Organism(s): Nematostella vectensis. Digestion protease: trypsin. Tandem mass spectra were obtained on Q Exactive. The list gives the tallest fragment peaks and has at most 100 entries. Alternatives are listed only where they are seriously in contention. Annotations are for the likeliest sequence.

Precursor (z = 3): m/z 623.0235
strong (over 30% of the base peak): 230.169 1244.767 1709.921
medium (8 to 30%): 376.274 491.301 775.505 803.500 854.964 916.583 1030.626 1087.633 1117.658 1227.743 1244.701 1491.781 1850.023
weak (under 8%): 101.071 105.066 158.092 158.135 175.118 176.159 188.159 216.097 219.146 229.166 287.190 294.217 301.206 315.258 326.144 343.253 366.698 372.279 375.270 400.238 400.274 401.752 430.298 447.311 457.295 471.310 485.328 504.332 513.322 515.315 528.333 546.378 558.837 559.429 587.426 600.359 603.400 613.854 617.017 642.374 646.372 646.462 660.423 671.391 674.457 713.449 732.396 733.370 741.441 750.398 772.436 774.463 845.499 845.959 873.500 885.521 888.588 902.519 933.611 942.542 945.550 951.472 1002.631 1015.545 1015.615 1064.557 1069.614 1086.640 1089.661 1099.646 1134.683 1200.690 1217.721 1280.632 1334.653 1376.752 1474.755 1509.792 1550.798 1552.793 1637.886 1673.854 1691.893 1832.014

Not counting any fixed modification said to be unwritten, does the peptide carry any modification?
Yes. Present: a TMT 6/10/11-plex tag on the N-terminus, a TMT 6/10/11-plex tag on K1 and a TMT 6/10/11-plex tag on K10.

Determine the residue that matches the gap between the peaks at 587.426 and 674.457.
Gap: 87.031 | Match: serine (S) | Residue mass: 87.032

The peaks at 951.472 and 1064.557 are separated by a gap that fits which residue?
For a gap of 113.085, the match is leucine or isoleucine (L/I), with residue mass 113.084.

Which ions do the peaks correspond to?
  101.071 Imm-Q
  230.169 intact tag
  294.217 b1 2+
  366.698 y4-H2O 2+
  376.274 y1
  491.301 y2
  559.429 a1
  587.426 b1
  617.017 prec-H2O 3+
  646.462 a2
  674.457 b2
  733.370 y4-NH3
  750.398 y4
  775.505 a3
  803.500 b3
  888.588 a4
  916.583 b4
  951.472 y6
  1002.631 a5
  1030.626 b5
  1064.557 y7
  1089.661 a6
  1099.646 b6-H2O
  1117.658 b6
  1280.632 y9
  1376.752 b8
  1474.755 b9-NH3
  1491.781 b9

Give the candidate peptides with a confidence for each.
(+229.16)-K(+229.16)SELNSQMDK(+229.16), probability 99%

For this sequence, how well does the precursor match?
The expected m/z is 623.0236, making the error -0.1 ppm.

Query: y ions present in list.
y1, y2, y4, y6, y7 and y9.

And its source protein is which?
Angiotensin-converting enzyme (NEMVEDRAFT_v1g210990, A7SEG1), residues 118 to 127; number of other genes with the same peptide: 1.